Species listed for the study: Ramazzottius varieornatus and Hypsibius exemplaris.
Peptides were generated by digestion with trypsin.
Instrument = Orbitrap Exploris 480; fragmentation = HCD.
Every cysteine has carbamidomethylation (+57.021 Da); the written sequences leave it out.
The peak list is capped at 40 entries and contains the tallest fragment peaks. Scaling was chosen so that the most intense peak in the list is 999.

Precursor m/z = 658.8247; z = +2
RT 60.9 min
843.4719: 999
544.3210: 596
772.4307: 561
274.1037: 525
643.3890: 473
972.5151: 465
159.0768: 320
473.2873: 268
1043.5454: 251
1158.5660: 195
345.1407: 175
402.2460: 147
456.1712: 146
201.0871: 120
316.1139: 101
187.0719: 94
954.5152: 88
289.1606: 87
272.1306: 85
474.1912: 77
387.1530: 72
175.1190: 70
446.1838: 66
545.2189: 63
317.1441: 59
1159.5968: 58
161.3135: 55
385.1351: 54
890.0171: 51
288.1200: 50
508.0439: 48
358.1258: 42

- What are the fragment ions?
  175.1190 [y1 +R], 289.1606 [y2 +N], 402.2460 [y3 +L], 473.2873 [y4 +A], 544.3210 [y5 +A], 643.3890 [y6 +V], 772.4307 [y7 +E], 843.4719 [y8 +A], 972.5151 [y9 +E], 1043.5454 [y10 +A], 1158.5660 [y11 +D], 159.0768 [b2 +SA], 274.1037 [b3 +D], 345.1407 [b4 +A], 545.2189 [b6 +EA], 272.1306 [y2-NH3], 456.1712 [b5-H2O], 317.1441 [a4], 187.0719 [internal-AD], 201.0871 [internal-AE], 316.1139 [internal-DAE], 387.1530 [internal-ADAE]

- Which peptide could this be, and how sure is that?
  SADAEAEVAALNR
Match confidence: high

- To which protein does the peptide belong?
  Tropomyosin (RvY_05755, A0A1D1UW61, Ramazzottius varieornatus), residues 97 to 109.

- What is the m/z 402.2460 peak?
  m/z 402.2460 is due to y3, that is, the last 3 residues (LNR), charge 1+.

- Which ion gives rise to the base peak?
  The peak at m/z 843.4719 belongs to y8, i.e. the last 8 residues (AEVAALNR), charge 1+.